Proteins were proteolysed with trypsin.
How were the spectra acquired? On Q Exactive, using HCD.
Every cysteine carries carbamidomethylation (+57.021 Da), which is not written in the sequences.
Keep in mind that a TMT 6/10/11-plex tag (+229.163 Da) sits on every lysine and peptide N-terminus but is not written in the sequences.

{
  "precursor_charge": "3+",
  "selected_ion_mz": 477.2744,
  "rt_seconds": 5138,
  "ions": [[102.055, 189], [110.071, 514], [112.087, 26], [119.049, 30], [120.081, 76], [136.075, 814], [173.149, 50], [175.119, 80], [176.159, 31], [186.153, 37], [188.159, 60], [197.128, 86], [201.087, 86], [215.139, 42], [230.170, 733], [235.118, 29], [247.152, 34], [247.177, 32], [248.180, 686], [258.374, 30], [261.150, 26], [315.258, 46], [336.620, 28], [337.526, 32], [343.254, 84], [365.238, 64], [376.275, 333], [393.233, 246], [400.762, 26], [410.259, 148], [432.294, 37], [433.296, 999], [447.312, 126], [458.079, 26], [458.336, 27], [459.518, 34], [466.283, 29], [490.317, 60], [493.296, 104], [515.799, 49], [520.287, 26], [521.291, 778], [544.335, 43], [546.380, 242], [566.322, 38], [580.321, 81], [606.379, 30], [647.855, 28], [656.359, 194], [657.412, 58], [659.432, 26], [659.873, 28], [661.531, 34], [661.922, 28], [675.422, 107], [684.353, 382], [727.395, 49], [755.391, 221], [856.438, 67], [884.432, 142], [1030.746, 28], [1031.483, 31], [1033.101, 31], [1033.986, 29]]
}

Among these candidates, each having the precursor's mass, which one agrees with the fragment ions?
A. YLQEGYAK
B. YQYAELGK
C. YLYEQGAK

Choose B, YQYAELGK.

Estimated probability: 99%
Peaks accounted for: 376.275 y1; 433.296 y2; 546.380 y3; 675.422 y4; 393.233 b1; 521.291 b2; 684.353 b3; 755.391 b4; 884.432 b5; 657.412 y4-H2O; 365.238 a1; 493.296 a2; 656.359 a3; 727.395 a4; 856.438 a5; 201.087 internal AE; 102.055 immonium E; 136.075 immonium Y; 230.170 cleaved tag